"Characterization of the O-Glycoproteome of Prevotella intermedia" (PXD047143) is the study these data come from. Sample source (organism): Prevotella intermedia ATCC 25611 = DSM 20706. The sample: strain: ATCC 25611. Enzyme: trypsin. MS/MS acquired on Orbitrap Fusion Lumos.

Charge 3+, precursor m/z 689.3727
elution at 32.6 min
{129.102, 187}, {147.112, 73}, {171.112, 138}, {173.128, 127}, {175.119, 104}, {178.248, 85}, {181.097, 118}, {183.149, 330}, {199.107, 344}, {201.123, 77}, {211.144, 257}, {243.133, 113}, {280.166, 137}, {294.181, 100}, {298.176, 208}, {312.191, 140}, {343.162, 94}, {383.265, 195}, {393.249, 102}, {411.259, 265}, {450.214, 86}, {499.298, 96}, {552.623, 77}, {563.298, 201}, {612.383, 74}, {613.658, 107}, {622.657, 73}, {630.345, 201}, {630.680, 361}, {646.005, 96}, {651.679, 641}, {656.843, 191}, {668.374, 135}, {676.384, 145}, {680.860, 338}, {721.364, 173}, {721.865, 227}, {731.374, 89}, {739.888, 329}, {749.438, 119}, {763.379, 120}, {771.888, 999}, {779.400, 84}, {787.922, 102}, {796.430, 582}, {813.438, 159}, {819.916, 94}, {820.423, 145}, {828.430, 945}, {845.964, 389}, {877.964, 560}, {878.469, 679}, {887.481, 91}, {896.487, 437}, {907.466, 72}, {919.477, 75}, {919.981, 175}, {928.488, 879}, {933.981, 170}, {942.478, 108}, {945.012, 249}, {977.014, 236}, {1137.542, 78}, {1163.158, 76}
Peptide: LPTVLTENQKEHLLQM[Oxidation]R
How sure: 0.99
Mods: oxidation on M16 | Monoisotopic mass: 2065.0990 Da | Precursor mass error: -1.3 ppm | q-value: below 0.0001 | Precursor neutral mass: 2065.096 Da
Peak identities: 171.112 = internal PT-CO; 173.128 = internal TV-CO; 175.119 = y1; 181.097 = internal PT-H2O; 183.149 = a2; 199.107 = internal PT; 201.123 = internal TV; 211.144 = b2; 280.166 = internal PTV-H2O; 294.181 = b3-H2O; 298.176 = internal PTV; 312.191 = b3; 383.265 = a4; 393.249 = b4-H2O; 411.259 = b4; 450.214 = y3; 499.298 = y4-CH4SO; 563.298 = y4; 612.383 = y5-CH4SO; 651.679 = y16+++; 656.843 = y10++; 676.384 = y5; 721.364 = y11++; 721.865 = y11++ isotope; 739.888 = y12-CH4SO++; 749.438 = y6-CH4SO; 763.379 = y12-NH3++; 771.888 = y12++; 796.430 = y13-CH4SO++; 813.438 = y6; 819.916 = y13-NH3++; 820.423 = y13-NH3++ isotope; 828.430 = y13++; 845.964 = y14-CH4SO++; 877.964 = y14++; 878.469 = y14++ isotope; 896.487 = y15-CH4SO++; 919.477 = y15-H2O++; 919.981 = y15-NH3++; 928.488 = y15++; 942.478 = y7; 945.012 = y16-CH4SO++; 977.014 = y16++